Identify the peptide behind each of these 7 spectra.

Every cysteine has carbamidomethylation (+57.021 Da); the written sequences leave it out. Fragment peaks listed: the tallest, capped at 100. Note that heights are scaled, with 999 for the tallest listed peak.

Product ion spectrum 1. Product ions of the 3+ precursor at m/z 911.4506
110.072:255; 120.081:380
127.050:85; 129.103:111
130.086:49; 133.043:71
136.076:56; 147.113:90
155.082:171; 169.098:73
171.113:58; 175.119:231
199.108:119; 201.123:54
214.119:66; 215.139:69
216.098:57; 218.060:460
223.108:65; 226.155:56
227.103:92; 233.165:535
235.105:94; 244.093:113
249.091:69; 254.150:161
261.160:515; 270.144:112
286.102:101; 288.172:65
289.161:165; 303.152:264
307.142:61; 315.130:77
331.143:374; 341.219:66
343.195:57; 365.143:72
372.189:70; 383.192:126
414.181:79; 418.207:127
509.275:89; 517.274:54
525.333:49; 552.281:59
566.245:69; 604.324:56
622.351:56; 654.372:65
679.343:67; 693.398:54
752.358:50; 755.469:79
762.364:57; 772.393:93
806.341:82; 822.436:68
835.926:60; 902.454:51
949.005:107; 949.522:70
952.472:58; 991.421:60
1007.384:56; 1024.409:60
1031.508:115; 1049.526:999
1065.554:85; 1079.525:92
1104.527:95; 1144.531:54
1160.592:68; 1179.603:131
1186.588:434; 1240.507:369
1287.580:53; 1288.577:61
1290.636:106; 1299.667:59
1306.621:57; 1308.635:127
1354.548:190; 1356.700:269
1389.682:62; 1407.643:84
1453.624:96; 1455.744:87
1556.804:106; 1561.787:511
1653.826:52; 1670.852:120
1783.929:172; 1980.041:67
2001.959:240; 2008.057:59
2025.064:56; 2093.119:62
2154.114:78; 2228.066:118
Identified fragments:
* 175.119 = y1 +R
* 552.281 = y4 +EFT
* 752.358 = y6 +AE
* 952.472 = y8 +TV
* 1049.526 = y9 +P
* 1186.588 = y10 +H
* 1299.667 = y11 +I
* 1356.700 = y12 +G
* 1455.744 = y13 +V
* 1556.804 = y14 +T
* 1670.852 = y15 +N
* 835.926 = y15++
* 1783.929 = y16 +I
* 949.005 = y17++ +L
* 2025.064 = y18 +Q
* 2154.114 = y19 +E
* 218.060 = b2 +CG
* 331.143 = b3 +I
* 1031.508 = y9-H2O
* 1653.826 = y15-NH3
* 2008.057 = y18-NH3
* 414.181 = b4-H2O
* 133.043 = a1
* 303.152 = a3
* 341.219 = int(LIN)
* 372.189 = int(NTVG)
* 110.072 = Imm-H
* 120.081 = Imm-F
Sequences that fit:
- CGITM[Oxidation]EQLINTVGIHPTVAEEFTR	0.99
Intensity explained: 40% | Backbone bonds with an ion: 17 of 23

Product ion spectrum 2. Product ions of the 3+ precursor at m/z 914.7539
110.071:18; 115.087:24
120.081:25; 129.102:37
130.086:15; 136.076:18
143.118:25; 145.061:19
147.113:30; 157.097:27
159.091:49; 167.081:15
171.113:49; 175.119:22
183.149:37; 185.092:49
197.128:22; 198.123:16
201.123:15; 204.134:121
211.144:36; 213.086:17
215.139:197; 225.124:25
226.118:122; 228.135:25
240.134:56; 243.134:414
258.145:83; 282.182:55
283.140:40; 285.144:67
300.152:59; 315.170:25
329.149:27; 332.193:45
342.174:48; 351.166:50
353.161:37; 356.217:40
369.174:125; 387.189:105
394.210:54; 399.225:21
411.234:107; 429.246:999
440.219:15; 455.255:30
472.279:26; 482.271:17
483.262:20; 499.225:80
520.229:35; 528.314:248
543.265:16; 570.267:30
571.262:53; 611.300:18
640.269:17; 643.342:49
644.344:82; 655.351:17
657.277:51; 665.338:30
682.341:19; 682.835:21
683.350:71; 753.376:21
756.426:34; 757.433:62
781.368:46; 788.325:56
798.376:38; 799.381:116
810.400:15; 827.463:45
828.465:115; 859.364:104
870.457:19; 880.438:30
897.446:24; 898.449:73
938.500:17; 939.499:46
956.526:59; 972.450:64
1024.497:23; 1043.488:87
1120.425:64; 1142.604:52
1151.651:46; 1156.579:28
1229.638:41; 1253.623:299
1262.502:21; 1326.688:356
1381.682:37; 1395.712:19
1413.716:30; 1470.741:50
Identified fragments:
* 175.119 = y1 +R
* 520.229 = y4 +ACN
* 329.149 = y5++ +H
* 788.325 = y6 +M
* 859.364 = y7 +A
* 972.450 = y8 +I
* 1043.488 = y9 +A
* 1156.579 = y10 +L
* 1253.623 = y11 +P
* 1381.682 = y12 +Q
* 1120.425 = b10
* 1262.502 = b12 +AA
* 682.835 = y12-NH3++
* 640.269 = b6-H2O
* 110.071 = Imm-H
Sequences that fit:
- MPDNLSM[Oxidation]EEGAAVQPLAIAMHACNR	0.90
- M[Oxidation]PDNLSMEEGAAVQPLAIAMHACNR	0.10
Localization is not certain.
Intensity explained: 14% | Backbone bonds with an ion: 12 of 24

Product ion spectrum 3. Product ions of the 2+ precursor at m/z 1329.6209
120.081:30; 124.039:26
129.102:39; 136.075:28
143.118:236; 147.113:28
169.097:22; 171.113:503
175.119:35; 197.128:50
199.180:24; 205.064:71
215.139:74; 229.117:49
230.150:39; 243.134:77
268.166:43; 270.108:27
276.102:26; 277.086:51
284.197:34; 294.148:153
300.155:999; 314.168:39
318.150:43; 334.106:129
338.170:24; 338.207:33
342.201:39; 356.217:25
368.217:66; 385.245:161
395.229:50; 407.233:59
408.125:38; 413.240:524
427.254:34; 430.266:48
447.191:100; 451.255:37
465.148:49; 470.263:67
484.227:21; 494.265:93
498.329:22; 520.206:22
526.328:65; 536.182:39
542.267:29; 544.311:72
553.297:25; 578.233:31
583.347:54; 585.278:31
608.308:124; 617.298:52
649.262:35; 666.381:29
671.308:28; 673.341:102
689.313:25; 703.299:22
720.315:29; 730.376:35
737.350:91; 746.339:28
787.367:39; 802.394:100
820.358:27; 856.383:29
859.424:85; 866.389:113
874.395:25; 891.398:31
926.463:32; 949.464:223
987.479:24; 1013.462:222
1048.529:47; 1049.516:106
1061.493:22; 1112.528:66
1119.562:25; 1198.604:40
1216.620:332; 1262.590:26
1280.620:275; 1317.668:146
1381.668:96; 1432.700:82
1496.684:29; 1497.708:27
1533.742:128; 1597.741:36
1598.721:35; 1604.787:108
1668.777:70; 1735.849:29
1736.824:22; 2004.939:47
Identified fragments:
* 147.113 = y1 +K
* 294.148 = y2 +M[Oxidation]
* 407.233 = y3 +L
* 494.265 = y4 +S
* 608.308 = y5 +N
* 737.350 = y6 +E
* 866.389 = y7 +E
* 1013.462 = y8 +F
* 1112.528 = y9 +V
* 1280.620 = y11 +PA
* 1381.668 = y12 +T
* 1496.684 = y13 +D
* 1597.741 = y14 +T
* 1668.777 = y15 +A
* 171.113 = b2 +AV
* 300.155 = b3 +E
* 413.240 = b4 +I
* 526.328 = b5 +I
* 583.347 = b6 +G
* 730.376 = b7 +M[Oxidation]
* 859.424 = b8 +E
* 1061.493 = b10 +MA
* 129.102 = y1-H2O
* 230.150 = y2-CH4SO
* 430.266 = y4-CH4SO
* 544.311 = y5-CH4SO
* 802.394 = y7-CH4SO
* 949.464 = y8-CH4SO
* 1048.529 = y9-CH4SO
* 1119.562 = y10-CH4SO
* 1216.620 = y11-CH4SO
* 1317.668 = y12-CH4SO
* 1432.700 = y13-CH4SO
* 1533.742 = y14-CH4SO
* 1604.787 = y15-CH4SO
* 395.229 = b4-H2O
* 666.381 = b7-CH4SO
* 926.463 = b9-CH4SO
* 143.118 = a2
* 385.245 = a4
* 498.329 = a5
* 169.097 = int(PA)
* 205.064 = int(GM[Oxidation])
* 215.139 = int(EI-CO)
* 229.117 = int(VE)
* 243.134 = int(EI)
* 268.166 = int(PAV)
* 277.086 = int(M[Oxidation]E)
* 284.197 = int(IIG)
* 318.150 = int(IGM[Oxidation])
* 334.106 = int(GM[Oxidation]E)
* 338.207 = int(EII-H2O)
* 342.201 = int(VEI)
* 356.217 = int(EII)
* 408.125 = int(M[Oxidation]EM)
* 447.191 = int(IGM[Oxidation]E)
* 465.148 = int(GM[Oxidation]EM)
* 520.206 = int(FEEN)
* 120.081 = Imm-F
Sequences that fit:
- AVEIIGM[Oxidation]EMATDTPAVFEENSLM[Oxidation]K	0.98
Intensity explained: 82% | Backbone bonds with an ion: 21 of 23

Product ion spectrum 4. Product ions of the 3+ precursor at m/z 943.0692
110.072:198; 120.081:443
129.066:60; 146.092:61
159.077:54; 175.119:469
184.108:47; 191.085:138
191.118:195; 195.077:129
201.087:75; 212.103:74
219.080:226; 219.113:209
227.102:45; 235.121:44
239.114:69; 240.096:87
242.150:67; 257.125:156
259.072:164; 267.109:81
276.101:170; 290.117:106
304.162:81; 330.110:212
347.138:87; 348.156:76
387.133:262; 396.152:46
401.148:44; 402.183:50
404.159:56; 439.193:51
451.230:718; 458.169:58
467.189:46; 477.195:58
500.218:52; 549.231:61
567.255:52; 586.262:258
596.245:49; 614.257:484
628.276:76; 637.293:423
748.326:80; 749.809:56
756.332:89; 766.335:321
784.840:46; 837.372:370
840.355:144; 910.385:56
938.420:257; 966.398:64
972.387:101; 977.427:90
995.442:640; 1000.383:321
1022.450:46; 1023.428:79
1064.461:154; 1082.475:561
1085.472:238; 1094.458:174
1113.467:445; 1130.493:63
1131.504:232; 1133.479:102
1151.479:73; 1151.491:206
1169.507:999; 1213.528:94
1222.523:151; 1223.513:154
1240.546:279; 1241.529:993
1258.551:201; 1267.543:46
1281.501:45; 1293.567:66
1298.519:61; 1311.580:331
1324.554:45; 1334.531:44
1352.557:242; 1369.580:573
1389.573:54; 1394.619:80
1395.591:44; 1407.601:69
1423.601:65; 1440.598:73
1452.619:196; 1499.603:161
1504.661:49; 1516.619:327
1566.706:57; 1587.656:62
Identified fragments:
* 175.119 = y1 +R
* 304.162 = y2 +E
* 451.230 = y3 +F
* 637.293 = y5 +AD
* 766.335 = y6 +E
* 837.372 = y7 +A
* 938.420 = y8 +T
* 995.442 = y9 +G
* 1082.475 = y10 +S
* 1169.507 = y11 +S
* 1240.546 = y12 +A
* 1311.580 = y13 +A
* 219.113 = b2 +FA
* 348.156 = b3 +E
* 477.195 = b4 +E
* 614.257 = b5 +H
* 840.355 = b7 +PE
* 1000.383 = b8 +C
* 1113.467 = b9 +L
* 1241.529 = b10 +Q
* 1369.580 = b11 +Q
* 1516.619 = b12 +M[Oxidation]
* 1587.656 = b13 +A
* 549.231 = y4-NH3
* 748.326 = y6-H2O
* 977.427 = y9-H2O
* 1064.461 = y10-H2O
* 1151.491 = y11-H2O
* 1222.523 = y12-H2O
* 1293.567 = y13-H2O
* 1394.619 = y14-CH4SO
* 1440.598 = y14-H2O
* 784.840 = y15-H2O++
* 596.245 = b5-H2O
* 1223.513 = b10-H2O
* 1352.557 = b11-NH3
* 1452.619 = b12-CH4SO
* 1499.603 = b12-NH3
* 749.809 = b12-H2O++
* 191.118 = a2
* 586.262 = a5
* 972.387 = a8
* 1085.472 = a9
* 1213.528 = a10
* 159.077 = int(AS)
* 191.085 = int(M[Oxidation]A-CO)
* 201.087 = int(AE)
* 219.080 = int(M[Oxidation]A)
* 227.102 = int(PE)
* 235.121 = int(HP)
* 239.114 = int(EH-CO)
* 242.150 = int(LQ)
* 257.125 = int(QQ)
* 267.109 = int(EH)
* 276.101 = int(QM[Oxidation])
* 290.117 = int(M[Oxidation]AA)
* 347.138 = int(QM[Oxidation]A)
* 387.133 = int(PEC)
* 396.152 = int(EEH)
* 402.183 = int(CLQ)
* 404.159 = int(QQM[Oxidation])
* 467.189 = int(AEEH)
* 500.218 = int(PECL)
* 628.276 = int(PECLQ)
* 756.332 = int(PECLQQ)
* 110.072 = Imm-H
* 120.081 = Imm-F
Sequences that fit:
- FAEEHPECLQQM[Oxidation]AASSGTAEADFER	0.99
Intensity explained: 84% | Backbone bonds with an ion: 21 of 24

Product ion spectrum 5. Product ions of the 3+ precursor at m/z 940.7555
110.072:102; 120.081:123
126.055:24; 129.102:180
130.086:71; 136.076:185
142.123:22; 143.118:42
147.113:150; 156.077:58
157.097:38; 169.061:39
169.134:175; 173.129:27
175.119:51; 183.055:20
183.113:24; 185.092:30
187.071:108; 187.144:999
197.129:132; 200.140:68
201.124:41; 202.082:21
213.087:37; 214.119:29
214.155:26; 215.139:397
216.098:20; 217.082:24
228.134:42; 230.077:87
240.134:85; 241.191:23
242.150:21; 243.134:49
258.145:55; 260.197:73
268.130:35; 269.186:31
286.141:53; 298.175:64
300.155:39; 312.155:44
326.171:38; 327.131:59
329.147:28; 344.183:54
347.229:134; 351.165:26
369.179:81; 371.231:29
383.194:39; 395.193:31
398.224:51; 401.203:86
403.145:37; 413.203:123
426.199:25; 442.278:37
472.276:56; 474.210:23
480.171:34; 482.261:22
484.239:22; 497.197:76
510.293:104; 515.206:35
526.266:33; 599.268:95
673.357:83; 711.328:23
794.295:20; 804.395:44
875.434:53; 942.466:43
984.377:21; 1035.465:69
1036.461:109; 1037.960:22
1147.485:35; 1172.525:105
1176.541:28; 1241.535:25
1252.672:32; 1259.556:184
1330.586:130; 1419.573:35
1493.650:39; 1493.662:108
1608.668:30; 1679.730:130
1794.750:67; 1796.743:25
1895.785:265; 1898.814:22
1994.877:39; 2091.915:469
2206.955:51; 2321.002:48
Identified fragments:
* 147.113 = y1 +K
* 260.197 = y2 +L
* 347.229 = y3 +S
* 510.293 = y4 +Y
* 673.357 = y5 +Y
* 804.395 = y6 +M
* 875.434 = y7 +A
* 1035.465 = y8 +C
* 1172.525 = y9 +H
* 1259.556 = y10 +S
* 1330.586 = y11 +A
* 1493.650 = y12 +Y
* 1679.730 = y14 +AD
* 1794.750 = y15 +D
* 1895.785 = y16 +T
* 1994.877 = y17 +V
* 2091.915 = y18 +P
* 2206.955 = y19 +D
* 2321.002 = y20 +N
* 215.139 = b2 +TL
* 344.183 = b3 +E
* 401.203 = b4 +G
* 129.102 = y1-H2O
* 130.086 = y1-NH3
* 1241.535 = y10-H2O
* 197.129 = b2-H2O
* 326.171 = b3-H2O
* 383.194 = b4-H2O
* 482.261 = b5-H2O
* 711.328 = b7-H2O
* 187.144 = a2
* 157.097 = int(GV)
* 169.061 = int(EG-H2O)
* 173.129 = int(VT-CO)
* 183.113 = int(VT-H2O)
* 185.092 = int(DP-CO)
* 187.071 = int(EG)
* 201.124 = int(VT)
* 202.082 = int(ND-CO)
* 213.087 = int(DP)
* 214.119 = int(VN)
* 217.082 = int(TD)
* 230.077 = int(ND)
* 243.134 = int(LE)
* 268.130 = int(EGV-H2O)
* 286.141 = int(EGV)
* 298.175 = int(PVT)
* 300.155 = int(LEG)
* 312.155 = int(DPV)
* 327.131 = int(NDP)
* 329.147 = int(VND)
* 403.145 = int(TDAD)
* 413.203 = int(DPVT)
* 426.199 = int(VNDP)
* 484.239 = int(PVTDA)
* 599.268 = int(PVTDAD)
* 110.072 = Imm-H
* 136.076 = Imm-Y
Sequences that fit:
- TLEGVNDPVTDADYASHCAMYYSLK	0.99
Intensity explained: 75% | Backbone bonds with an ion: 22 of 24

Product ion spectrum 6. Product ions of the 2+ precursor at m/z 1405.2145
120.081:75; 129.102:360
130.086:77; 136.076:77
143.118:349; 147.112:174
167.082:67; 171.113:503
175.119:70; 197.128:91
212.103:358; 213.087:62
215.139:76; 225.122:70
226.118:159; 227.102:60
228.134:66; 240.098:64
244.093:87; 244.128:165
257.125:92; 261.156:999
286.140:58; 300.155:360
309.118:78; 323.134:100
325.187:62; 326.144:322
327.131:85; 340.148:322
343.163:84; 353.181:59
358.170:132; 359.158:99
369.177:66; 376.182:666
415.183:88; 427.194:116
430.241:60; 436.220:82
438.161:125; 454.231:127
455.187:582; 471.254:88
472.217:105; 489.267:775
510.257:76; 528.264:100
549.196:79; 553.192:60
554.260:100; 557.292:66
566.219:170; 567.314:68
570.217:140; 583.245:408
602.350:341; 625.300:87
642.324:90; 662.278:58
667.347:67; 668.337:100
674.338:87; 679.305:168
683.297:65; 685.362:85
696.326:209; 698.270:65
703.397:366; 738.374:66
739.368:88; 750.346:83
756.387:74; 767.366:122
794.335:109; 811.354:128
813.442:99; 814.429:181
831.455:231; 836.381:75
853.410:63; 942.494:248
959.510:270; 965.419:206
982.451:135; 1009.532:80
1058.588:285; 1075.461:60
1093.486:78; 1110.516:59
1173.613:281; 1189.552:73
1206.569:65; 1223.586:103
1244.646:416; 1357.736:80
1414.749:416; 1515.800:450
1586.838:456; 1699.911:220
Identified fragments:
* 147.112 = y1 +K
* 261.156 = y2 +N
* 376.182 = y3 +D
* 489.267 = y4 +I
* 602.350 = y5 +I
* 703.397 = y6 +T
* 831.455 = y7 +Q
* 959.510 = y8 +Q
* 1058.588 = y9 +V
* 1173.613 = y10 +D
* 1244.646 = y11 +A
* 1357.736 = y12 +L
* 1414.749 = y13 +G
* 1515.800 = y14 +T
* 1586.838 = y15 +A
* 1699.911 = y16 +L
* 171.113 = b2 +GL
* 300.155 = b3 +E
* 528.264 = b5 +LD
* 739.368 = b7 +PN
* 853.410 = b8 +N
* 982.451 = b9 +E
* 1110.516 = b10 +Q
* 1223.586 = b11 +L
* 129.102 = y1-H2O
* 130.086 = y1-NH3
* 244.128 = y2-NH3
* 358.170 = y3-H2O
* 359.158 = y3-NH3
* 471.254 = y4-H2O
* 813.442 = y7-H2O
* 814.429 = y7-NH3
* 942.494 = y8-NH3
* 510.257 = b5-H2O
* 836.381 = b8-NH3
* 965.419 = b9-NH3
* 1093.486 = b10-NH3
* 1206.569 = b11-NH3
* 143.118 = a2
* 197.128 = int(TI-H2O)
* 212.103 = int(PN)
* 213.087 = int(DP)
* 215.139 = int(TI)
* 228.134 = int(VQ)
* 244.093 = int(NE)
* 257.125 = int(QQ)
* 286.140 = int(ADV)
* 326.144 = int(PNN)
* 327.131 = int(DPN)
* 343.163 = int(DVQ)
* 455.187 = int(PNNE)
* 583.245 = int(PNNEQ)
* 696.326 = int(PNNEQL)
Sequences that fit:
- GLELDPNNEQLATGLADVQQTIIDNK	0.99
Intensity explained: 74% | Backbone bonds with an ion: 22 of 25

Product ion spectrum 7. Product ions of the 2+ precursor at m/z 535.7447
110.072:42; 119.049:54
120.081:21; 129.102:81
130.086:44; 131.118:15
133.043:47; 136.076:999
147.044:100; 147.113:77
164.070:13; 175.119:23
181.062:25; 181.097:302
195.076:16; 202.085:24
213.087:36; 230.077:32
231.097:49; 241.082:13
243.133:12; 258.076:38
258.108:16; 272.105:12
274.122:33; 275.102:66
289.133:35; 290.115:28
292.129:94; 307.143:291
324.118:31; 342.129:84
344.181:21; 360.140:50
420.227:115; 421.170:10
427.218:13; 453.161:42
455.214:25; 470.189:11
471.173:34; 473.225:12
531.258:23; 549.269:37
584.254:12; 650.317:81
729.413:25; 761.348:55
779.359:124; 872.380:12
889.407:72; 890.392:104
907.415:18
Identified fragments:
* 147.113 = y1 +K
* 307.143 = y2 +C
* 420.227 = y3 +L
* 549.269 = y4 +E
* 650.317 = y5 +T
* 779.359 = y6 +E
* 907.415 = y7 +Q
* 292.129 = b2 +YQ
* 421.170 = b3 +E
* 129.102 = y1-H2O
* 130.086 = y1-NH3
* 289.133 = y2-H2O
* 290.115 = y2-NH3
* 531.258 = y4-H2O
* 761.348 = y6-H2O
* 889.407 = y7-H2O
* 890.392 = y7-NH3
* 274.122 = b2-H2O
* 275.102 = b2-NH3
* 213.087 = int(ET-H2O)
* 231.097 = int(ET)
* 243.133 = int(EL)
* 258.108 = int(QE)
* 342.129 = int(ETE-H2O)
* 344.181 = int(TEL)
* 360.140 = int(ETE)
* 473.225 = int(ETEL)
* 133.043 = Imm-C(cam)
* 136.076 = Imm-Y
Sequences that fit:
- YQETELCK	0.99
Intensity explained: 74% | Backbone bonds with an ion: 7 of 7 | Protein's organism: Spodoptera frugiperda

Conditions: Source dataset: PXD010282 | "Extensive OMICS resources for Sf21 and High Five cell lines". The study covers Spodoptera frugiperda and Trichoplusia ni. The sample was digested using trypsin. Fragment peaks have been charge-reduced to 1+ wherever their charge could be determined.